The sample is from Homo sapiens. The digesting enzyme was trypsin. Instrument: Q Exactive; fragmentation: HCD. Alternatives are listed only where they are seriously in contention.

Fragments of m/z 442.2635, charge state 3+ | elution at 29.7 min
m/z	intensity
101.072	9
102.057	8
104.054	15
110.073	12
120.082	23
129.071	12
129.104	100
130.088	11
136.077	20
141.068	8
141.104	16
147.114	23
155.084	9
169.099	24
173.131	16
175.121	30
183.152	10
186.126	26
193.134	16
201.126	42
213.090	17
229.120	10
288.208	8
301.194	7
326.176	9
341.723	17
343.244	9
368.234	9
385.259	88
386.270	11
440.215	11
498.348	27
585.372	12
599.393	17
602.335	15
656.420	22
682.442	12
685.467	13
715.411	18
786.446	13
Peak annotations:
169.099	b2-NH3+
175.121	y1+
186.126	b2+
193.134	y3++
288.208	y2+
326.176	int(PDL)
341.723	y6-H2O++
368.234	y3-NH3+
385.259	y3+
498.348	y4+
599.393	y5+
682.442	y6-H2O+
Match: GKPDLNTTLPIR
Match probability: 0.99
Precursor error: +13.3 ppm
Intensity explained: 36%
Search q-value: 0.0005
From protein: Methyl-CpG-binding domain protein 2 (MBD2, Q9UBB5)
Protein positions: 235-246
Observed mass: 1323.769 Da